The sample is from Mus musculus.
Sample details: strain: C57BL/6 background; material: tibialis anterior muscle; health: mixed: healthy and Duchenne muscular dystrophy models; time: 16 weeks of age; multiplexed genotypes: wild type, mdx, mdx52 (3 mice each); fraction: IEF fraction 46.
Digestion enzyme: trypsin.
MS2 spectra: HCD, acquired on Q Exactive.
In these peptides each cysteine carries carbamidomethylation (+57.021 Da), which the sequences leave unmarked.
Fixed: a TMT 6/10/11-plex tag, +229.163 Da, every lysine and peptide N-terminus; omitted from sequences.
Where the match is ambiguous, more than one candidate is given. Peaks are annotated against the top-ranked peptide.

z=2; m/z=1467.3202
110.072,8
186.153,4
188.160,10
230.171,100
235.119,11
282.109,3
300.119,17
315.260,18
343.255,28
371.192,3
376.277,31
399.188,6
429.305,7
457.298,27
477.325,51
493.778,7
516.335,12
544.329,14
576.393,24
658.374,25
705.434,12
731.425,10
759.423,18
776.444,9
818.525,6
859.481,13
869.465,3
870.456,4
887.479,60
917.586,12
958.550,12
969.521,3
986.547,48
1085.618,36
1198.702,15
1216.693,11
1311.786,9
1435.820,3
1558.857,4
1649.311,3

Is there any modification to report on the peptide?
Reportable modification: yes; oxidation on M14.

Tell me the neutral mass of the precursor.
It is 2932.626 Da, since (m/z − 1.00728) × 2 gives that value.

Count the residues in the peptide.
Residue count: 23.

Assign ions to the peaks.
230.171 whole tag
887.479 b6
477.325 y2
986.547 b7
1085.618 b8
376.277 y1
343.255 b1
457.298 b2
658.374 b4
576.393 y3
759.423 b5
315.260 a1
300.119 int(PSD)
1198.702 b9
544.329 b3
859.481 a6
958.550 a7
917.586 y6
516.335 a3
705.434 y4
1216.693 y9
731.425 a5
1311.786 b10
429.305 a2
399.188 int(PSDV)
818.525 y5
1558.857 y13-CH4SO
870.456 b6-NH3
282.109 int(PSD-H2O)
869.465 b6-H2O
969.521 b7-NH3

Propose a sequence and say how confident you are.
LNSNTQVVLLSATM(ox)PSDVLEVTK
How sure: 0.99
Not ruled out: none

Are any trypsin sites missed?
There are none.

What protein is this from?
Eukaryotic initiation factor 4A-I (Eif4a1, P60843), residues 203 to 225.

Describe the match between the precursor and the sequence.
+2.1 ppm, based on a calculated m/z of 1467.3171.